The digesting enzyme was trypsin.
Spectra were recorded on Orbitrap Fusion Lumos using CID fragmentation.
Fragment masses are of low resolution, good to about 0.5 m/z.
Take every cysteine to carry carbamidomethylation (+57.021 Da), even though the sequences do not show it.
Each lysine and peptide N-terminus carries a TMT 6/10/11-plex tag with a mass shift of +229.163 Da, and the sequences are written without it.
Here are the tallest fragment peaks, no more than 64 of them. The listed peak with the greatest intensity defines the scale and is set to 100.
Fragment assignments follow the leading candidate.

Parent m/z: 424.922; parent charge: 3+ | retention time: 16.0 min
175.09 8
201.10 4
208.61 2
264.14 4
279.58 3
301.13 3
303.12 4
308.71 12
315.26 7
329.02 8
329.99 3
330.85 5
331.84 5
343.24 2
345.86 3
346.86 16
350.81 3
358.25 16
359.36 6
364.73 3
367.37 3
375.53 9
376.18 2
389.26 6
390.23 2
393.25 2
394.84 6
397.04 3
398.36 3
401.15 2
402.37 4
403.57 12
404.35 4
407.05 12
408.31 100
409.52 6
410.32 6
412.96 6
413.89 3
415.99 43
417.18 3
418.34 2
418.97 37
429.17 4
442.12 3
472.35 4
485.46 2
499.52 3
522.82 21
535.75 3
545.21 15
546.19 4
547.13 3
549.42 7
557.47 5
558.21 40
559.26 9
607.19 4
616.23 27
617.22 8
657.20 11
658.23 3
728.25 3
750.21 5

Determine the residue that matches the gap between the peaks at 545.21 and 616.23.
The spacing of 71.02 matches alanine (A), whose residue mass is 71.04.

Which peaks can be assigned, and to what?
y1 175.09; y2 303.12; y3 415.99; y5 657.20; y5++ 329.02; y6 728.25; y7++ 408.31; b3 545.21; b4 616.23; b4++ 308.71; parent-H2O+++ 418.97; y3 M+1 417.18; b3 M+1 546.19; b4 M+1 617.22; y5 M+1 658.23

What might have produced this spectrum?
DISAQIIQR
Conf.: highly likely

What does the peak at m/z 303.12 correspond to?
mz=303.12; ion=y2; description=the last 2 residues (QR), charge 1+